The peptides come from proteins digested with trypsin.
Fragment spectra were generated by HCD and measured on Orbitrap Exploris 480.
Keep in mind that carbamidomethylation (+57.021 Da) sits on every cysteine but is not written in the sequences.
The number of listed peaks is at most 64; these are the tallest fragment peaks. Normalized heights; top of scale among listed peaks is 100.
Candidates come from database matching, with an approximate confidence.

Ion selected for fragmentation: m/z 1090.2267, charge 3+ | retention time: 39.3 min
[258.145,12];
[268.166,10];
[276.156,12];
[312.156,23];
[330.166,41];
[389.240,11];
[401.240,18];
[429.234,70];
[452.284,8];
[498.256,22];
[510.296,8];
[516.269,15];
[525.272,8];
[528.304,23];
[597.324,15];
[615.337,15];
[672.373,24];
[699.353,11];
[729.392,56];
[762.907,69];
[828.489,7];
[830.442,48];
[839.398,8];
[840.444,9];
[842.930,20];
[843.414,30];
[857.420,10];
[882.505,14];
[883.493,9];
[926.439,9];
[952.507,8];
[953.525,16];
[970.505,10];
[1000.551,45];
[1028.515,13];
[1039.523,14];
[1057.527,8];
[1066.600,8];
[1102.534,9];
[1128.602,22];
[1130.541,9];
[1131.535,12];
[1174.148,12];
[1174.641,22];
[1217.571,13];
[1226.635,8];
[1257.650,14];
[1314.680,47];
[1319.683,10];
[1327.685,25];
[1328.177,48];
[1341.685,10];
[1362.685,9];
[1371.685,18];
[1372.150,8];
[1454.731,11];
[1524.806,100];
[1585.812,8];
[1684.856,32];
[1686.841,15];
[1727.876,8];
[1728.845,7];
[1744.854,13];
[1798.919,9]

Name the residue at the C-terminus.
Lysine [K].

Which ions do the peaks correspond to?
1524.81 y14, 429.23 b4, 762.91 y14++, 729.39 y6, 830.44 y7, 1328.18 y25++ isotope, 1314.68 y12, 1000.55 y9, 330.17 b3, 1684.86 y15, 1327.69 y25++, 672.37 y5, 312.16 b3-H2O, 528.30 b5, 1128.60 y10, 842.93 y15++, 401.24 a4, 953.53 b10, 597.32 b6-H2O, 615.34 b6, 882.51 b9, 1257.65 y11, 1744.85 b17, 276.16 y2, 258.15 y2-H2O, 389.24 y3, 268.17 PGL internal, 1362.69 y26-NH3++, 452.28 PGLAL internal, 1066.60 b11, 510.30 b5-H2O, 525.27 PLGEQ internal, 1226.64 b12

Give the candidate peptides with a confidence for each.
VTEVVSPGLALCSGTLCPLGEQGLTGPWLEK - 99%

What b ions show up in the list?
b3, b4, b5, b6, b9, b10, b11, b12 and b17.

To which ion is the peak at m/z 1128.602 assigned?
The ion at m/z 1128.602 is y10, corresponding to the last 10 residues (QGLTGPWLEK), charge 1+.

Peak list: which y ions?
y2, y3, y5, y6, y7, y9, y10, y11, y12, y14, y15 and y25.

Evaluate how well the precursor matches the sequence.
Calculation gives m/z 1090.2246, hence an error of +1.9 ppm.